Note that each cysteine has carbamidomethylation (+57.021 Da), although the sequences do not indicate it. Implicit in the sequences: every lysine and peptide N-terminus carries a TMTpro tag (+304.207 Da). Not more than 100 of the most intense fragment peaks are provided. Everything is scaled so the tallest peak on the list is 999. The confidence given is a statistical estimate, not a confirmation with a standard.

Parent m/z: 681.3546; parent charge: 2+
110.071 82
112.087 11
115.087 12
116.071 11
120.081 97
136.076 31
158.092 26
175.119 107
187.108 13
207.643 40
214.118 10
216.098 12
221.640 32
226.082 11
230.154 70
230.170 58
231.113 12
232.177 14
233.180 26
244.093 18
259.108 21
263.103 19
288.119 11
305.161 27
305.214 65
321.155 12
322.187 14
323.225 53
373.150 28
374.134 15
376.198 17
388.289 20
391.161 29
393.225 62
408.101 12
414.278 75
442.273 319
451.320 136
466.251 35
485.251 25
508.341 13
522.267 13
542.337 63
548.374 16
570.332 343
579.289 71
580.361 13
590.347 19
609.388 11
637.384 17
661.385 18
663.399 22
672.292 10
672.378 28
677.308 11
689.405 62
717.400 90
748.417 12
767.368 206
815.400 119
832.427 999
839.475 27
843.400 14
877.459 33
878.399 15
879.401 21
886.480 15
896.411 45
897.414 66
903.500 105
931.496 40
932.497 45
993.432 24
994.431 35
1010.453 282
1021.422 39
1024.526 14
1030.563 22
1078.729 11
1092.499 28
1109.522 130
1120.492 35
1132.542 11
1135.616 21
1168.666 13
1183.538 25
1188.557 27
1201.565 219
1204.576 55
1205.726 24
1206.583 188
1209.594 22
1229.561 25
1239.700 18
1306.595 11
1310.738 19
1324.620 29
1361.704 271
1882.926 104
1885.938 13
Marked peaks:
y1	175.12
y3	485.25
y7	843.40
b3	590.35
b4	661.39
b5	748.42
b6	877.46
b7	1024.53
y1-NH3	158.09
y2-NH3	321.16
p	1361.70
immonium R-NH3	112.09
immonium F	120.08
immonium Y	136.08
whole tag	305.21
Rank 1: DVAASEFYR
Assignment confidence: fairly high, 90%
Modified residues: only the fixed ones
Chemical formula: C55[13C]7H93N13[15N]2O19
Calculated monoisotopic mass: 1360.6948 Da
Measured neutral mass: 1360.695 Da
Likely also present: HQFDVVNESTGEAFR (3+, m/z 680.67): y2 322.19, y3 393.23, y4 522.27, b2 570.33, y5 579.29, b3 717.40, y7 767.37, b4 832.43, y8 896.41, b5 931.50, y9 1010.45, b6 1030.56, y10 1109.52

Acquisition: Species of origin: Rattus norvegicus. Protease for the digest: trypsin. The instrument in this experiment was Q Exactive HF.